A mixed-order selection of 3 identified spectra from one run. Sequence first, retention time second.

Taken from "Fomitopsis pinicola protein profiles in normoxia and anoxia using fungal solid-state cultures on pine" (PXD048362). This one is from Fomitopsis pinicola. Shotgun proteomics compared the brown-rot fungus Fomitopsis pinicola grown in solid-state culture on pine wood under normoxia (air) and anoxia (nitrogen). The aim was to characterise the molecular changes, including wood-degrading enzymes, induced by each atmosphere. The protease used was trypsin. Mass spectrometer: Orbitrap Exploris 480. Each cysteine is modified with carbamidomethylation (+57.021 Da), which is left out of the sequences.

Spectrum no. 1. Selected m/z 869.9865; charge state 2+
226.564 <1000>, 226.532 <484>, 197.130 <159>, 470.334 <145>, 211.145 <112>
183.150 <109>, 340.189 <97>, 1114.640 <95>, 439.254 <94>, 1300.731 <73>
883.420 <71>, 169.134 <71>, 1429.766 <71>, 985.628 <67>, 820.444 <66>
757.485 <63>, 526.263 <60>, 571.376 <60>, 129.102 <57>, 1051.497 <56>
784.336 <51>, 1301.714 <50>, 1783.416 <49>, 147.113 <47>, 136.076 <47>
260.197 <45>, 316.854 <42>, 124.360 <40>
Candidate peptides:
1. VPIEWEEVSVTPILK (0.99)
Assigned peaks:
147.113: y1
260.197: y2
470.334: y4
571.376: y5
757.485: y7
1114.640: y10
1300.731: y11
1429.766: y12
820.444: y14++
197.130: b2
439.254: b4
883.420: b7
129.102: y1-H2O
1051.497: b9-H2O
169.134: a2
340.189: PIE internal
526.263: PIEW internal
RT: 88.0 min

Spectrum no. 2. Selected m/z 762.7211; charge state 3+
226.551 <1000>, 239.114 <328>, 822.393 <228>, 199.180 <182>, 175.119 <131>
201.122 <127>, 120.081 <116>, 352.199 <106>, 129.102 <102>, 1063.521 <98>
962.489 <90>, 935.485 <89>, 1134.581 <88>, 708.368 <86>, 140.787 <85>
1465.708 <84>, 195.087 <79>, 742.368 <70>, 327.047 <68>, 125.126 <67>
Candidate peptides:
1. THLQDLIETTAQIHYEAFR (0.99)
Assigned peaks:
175.119: y1
822.393: y6
935.485: y7
1063.521: y8
1134.581: y9
1465.708: y12
239.114: b2
352.199: b3
708.368: b6
120.081: Imm-F
RT: 76.3 min

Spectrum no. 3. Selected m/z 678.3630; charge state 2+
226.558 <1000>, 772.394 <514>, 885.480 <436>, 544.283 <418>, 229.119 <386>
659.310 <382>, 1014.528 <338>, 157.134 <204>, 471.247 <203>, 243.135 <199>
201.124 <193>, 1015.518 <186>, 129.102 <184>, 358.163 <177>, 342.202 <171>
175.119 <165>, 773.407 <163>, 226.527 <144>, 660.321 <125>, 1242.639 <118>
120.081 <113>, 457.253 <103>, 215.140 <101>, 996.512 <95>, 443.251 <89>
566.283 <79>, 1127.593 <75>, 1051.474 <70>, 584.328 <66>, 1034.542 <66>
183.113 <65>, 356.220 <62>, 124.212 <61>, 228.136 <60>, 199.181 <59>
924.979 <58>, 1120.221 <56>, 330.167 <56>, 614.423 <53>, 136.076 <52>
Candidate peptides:
1. IDIEIIDSGPQR (0.99)
Assigned peaks:
175.119: y1
457.253: y4
544.283: y5
659.310: y6
772.394: y7
885.480: y8
443.251: y8++
1014.528: y9
1127.593: y10
1242.639: y11
229.119: b2
342.202: b3
471.247: b4
584.328: b5
996.512: y9-H2O
201.124: a2
215.140: IE-CO internal
243.135: IE internal
356.220: IEI internal
358.163: DIE internal
RT: 64.7 min